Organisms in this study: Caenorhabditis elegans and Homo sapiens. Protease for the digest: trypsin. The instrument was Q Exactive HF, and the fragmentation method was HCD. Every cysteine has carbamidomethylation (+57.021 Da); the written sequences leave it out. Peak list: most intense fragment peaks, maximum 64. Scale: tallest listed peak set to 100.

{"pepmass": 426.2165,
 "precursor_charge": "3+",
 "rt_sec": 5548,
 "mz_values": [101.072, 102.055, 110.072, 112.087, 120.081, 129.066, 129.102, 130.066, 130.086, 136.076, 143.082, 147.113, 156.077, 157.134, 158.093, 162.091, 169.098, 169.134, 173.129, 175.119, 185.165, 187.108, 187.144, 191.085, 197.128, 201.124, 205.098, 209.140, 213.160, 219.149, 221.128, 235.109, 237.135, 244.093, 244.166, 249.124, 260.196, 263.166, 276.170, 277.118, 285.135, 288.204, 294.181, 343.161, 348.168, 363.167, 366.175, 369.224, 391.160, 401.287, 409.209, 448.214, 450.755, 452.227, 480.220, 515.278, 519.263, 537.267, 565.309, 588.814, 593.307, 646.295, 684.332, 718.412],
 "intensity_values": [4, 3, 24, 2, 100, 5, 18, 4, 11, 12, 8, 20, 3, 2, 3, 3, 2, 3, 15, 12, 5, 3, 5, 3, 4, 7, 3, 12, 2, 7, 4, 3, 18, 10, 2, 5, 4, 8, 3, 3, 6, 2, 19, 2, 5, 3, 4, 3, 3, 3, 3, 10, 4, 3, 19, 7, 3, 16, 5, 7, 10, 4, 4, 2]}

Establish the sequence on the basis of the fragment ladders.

The neutral mass is 1275.628 Da for the 3+ precursor at m/z 426.2165.

For the y series, read from the C-terminus and start from water plus a proton (19.018):
y1 147.113: +128.095 = K
y2 294.181: +147.068 = F
y3 409.209: +115.028 = D
y(n) 537.267: +128.058 = maybe Q, or A + G; order not shown
y(n) 684.332: +147.065 = F
Step from the final y ion to the whole peptide (MH+): 592.30 = a stretch that the mass alone does not identify

b fragments, read from the N-terminus, starting with one proton (1.007):
b2 237.135: +236.128 = maybe H + V; order not shown
b3 366.175: +129.040 = E
b4 480.220: +114.045 = N
b5 593.307: +113.087 = L/I

What the steps support is {236.128}ENLF{128.058}DFK; they leave the rest open. Mass does not tell L from I, so L stands for either.

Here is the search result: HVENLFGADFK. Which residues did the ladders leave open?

HV weighs 236.127, for the gap of 236.128.
GA weighs 128.059, for the gap of 128.058.
Total: 1275.625 Da calculated, 1275.628 Da from the precursor.

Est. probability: 0.99
Explained peaks: y1 (147.113), y2 (294.181), y3 (409.209), y5 (537.267), y6 (684.332), b2 (237.135), b3 (366.175), b4 (480.220), b5 (593.307), y1-H2O (129.102), y1-NH3 (130.086), y2-H2O (276.170), b3-H2O (348.168), a2 (209.140), a4 (452.227), a5 (565.309), int GA-CO (101.072), int GA (129.066), int FG (205.098), int EN (244.093), int VEN (343.161), int FGAD (391.160), Imm-E (102.055), Imm-H (110.072), Imm-F (120.081)